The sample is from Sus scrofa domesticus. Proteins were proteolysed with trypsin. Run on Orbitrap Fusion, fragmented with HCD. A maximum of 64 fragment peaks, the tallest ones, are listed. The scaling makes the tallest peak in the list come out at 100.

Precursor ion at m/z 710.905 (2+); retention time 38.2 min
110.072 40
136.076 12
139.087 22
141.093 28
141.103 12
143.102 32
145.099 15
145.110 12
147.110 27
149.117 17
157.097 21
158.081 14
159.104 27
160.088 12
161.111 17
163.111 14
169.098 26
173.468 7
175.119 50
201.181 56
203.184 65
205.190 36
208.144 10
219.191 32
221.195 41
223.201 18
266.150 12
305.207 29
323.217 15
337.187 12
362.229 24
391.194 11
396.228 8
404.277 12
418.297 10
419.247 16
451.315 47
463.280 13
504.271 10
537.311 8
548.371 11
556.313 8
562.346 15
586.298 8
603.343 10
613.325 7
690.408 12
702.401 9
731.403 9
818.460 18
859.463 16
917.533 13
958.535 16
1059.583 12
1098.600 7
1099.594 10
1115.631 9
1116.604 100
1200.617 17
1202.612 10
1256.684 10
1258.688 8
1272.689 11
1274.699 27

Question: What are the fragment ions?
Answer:
175.12	y1
391.19	y3
504.27	y4
603.34	y5
731.40	y6
859.46	y7
958.54	y8
1059.58	y9
362.23	b1
463.28	b2
562.35	b3
690.41	b4
818.46	b5
917.53	b6
702.40	prec-NH3++

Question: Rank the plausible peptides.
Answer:
1. (itraq8)-GTVQQVISER (secure, 99%)

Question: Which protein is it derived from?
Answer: Collagen alpha-3(VI) chain (COL6A3, A0A8D0XST9), residues 1194 to 1203 (other genes whose proteins hold it: 97).

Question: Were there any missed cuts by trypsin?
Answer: Missed cleavages: none.

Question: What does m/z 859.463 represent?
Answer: The ion at m/z 859.463 is y7, corresponding to the last 7 residues (QQVISER), charge 1+.

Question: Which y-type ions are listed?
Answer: y1, y3, y4, y5, y6, y7, y8 and y9.